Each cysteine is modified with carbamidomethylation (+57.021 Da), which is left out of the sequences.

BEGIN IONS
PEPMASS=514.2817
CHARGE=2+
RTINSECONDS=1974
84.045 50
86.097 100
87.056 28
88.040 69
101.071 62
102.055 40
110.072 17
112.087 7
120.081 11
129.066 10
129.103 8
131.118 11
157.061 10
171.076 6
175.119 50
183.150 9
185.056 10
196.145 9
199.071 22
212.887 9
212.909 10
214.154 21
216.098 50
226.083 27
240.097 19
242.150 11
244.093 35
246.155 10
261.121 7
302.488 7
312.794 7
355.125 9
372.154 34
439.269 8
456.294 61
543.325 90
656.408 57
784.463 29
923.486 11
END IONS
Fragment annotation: 175.12 (y1 +R); 246.16 (y2 +A); 456.29 (y4 +PI); 543.33 (y5 +S); 656.41 (y6 +L); 784.46 (y7 +Q); 244.09 (b2 +NE); 372.15 (b3 +Q); 439.27 (y4-17); 226.08 (b2-18); 355.13 (b3-17); 87.06 (a1); 216.10 (a2); 214.15 (internal-QL-28); 242.15 (internal-QL); 84.05 (imm(E-18)); 86.10 (imm(L/I)); 101.07 (imm(Q)); 102.06 (imm(E)); 112.09 (imm(R-17))
Candidates, best first:
  NEQLSPIAR, probability 99%
Elemental formula: C43H74N14O15
Intensity explained: 75%
Bond coverage: 6 of 8
Observed mass: 1026.549 Da
Residues the ladder does not order: N1-E2, P6-I7

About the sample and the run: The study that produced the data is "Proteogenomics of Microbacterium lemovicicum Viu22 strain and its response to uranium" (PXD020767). The sample was prepared from Microbacterium sp. LEw-1055. Conditions of this sample: strain: Viu22. The protease used was trypsin. Acquisition instrument: Q Exactive HF.